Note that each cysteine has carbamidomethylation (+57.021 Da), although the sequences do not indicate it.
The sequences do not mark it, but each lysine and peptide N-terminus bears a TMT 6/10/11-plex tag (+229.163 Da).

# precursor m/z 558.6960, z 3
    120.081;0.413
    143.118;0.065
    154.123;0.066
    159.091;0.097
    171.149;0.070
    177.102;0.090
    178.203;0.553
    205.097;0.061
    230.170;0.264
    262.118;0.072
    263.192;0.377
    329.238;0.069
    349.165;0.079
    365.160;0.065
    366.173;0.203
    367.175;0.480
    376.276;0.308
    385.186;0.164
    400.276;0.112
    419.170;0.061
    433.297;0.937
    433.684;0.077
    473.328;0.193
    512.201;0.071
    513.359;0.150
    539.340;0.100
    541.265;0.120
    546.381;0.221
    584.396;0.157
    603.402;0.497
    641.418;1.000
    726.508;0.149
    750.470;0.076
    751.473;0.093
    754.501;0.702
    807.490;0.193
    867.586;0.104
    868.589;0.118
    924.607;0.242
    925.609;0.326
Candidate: VALAGLLGFGLGK
Reliability: 99%
Mods: only the fixed ones; Theoretical neutral mass: 1673.0646 Da; Precursor mass error: +1.0 ppm; Explained intensity: 63%; Bonds covered: 12 of 12; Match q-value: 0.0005; Protein match: OCIA domain-containing protein 2 (Ociad2, Q9D8W7); Residues: 87-99; Organism: Mus musculus; Neutral mass: 1673.066 Da
Ions assigned: {"641.418": "b5", "433.297": "y2", "754.501": "b6", "603.402": "y4", "120.081": "immonium F", "376.276": "y1", "230.170": "intact tag", "924.607": "b8", "546.381": "y3", "807.490": "y6", "584.396": "b4", "513.359": "b3", "726.508": "a6", "400.276": "b2", "867.586": "b7", "177.102": "int. GF-CO", "750.470": "y5", "262.118": "int. GFG", "329.238": "b1", "205.097": "int. GF"}

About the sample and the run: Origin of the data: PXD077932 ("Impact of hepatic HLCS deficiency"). Sample: Mus musculus. Recorded for this sample: run type: fraction series; material: liver; genotype: Hlcs floxed; time: 24 h fasted; tmt mix: eGFP-injected control and iCre-injected Hlcs liver knockout; fraction: 22. Enzyme used for proteolysis: trypsin. Spectra were acquired by HCD fragmentation; the instrument was Orbitrap Fusion Lumos.